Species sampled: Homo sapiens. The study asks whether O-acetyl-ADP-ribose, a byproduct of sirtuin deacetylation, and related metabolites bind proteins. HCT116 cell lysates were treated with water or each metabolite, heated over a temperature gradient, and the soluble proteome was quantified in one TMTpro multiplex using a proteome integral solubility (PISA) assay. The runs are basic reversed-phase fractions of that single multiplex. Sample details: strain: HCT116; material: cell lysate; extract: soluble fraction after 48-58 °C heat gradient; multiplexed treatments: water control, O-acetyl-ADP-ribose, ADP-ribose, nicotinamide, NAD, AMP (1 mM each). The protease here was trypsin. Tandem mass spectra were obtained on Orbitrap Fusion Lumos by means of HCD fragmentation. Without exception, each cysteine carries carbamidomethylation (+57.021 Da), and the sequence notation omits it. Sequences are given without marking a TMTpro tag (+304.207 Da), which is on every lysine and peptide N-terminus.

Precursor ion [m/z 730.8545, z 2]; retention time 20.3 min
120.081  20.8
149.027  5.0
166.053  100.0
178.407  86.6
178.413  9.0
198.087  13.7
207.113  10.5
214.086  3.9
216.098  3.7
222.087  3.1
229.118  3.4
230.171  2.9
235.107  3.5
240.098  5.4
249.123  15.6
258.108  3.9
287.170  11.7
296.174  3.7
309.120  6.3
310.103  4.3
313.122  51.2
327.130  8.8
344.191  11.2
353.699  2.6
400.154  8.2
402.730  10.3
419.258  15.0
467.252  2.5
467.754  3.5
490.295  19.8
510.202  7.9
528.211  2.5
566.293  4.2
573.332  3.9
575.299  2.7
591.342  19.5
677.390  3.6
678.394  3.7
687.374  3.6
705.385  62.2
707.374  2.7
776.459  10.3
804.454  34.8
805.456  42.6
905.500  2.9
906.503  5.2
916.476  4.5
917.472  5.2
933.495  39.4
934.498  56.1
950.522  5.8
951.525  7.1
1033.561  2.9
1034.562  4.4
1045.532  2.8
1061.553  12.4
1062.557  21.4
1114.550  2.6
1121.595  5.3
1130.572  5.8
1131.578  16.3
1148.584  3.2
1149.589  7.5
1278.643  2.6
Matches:
1) NATNVEQSFM[Oxidation] - 99%
Mods: oxidation on M10
Monoisotopic mass: 1459.6938 Da
Error: +0.5 ppm
Intensity explained: 58%
Cleavages seen: 9 of 9
Protein's organism: Homo sapiens
Peptide ends: one end was not made by the enzyme
Fragment annotation: {"120.081": "imm F", "166.053": "y(1)", "198.087": "internal TN-H2O", "207.113": "internal SF-CO", "216.098": "internal TN", "229.118": "internal VE", "235.107": "internal SF", "240.098": "internal EQ-H2O", "249.123": "y(2)-CH4SO", "258.108": "internal EQ", "313.122": "y(2)", "400.154": "y(3)", "419.258": "b(1)", "490.295": "b(2)", "510.202": "y(4)-H2O", "528.211": "y(4)", "573.332": "b(3)-H2O", "591.342": "b(3)", "677.390": "a(4)", "687.374": "b(4)-H2O", "705.385": "b(4)", "776.459": "a(5)", "804.454": "b(5)", "905.500": "a(6)", "916.476": "b(6)-NH3", "917.472": "b(6)-NH3 M+1", "933.495": "b(6)", "1033.561": "a(7)", "1061.553": "b(7)", "1130.572": "b(8)-H2O", "1148.584": "b(8)"}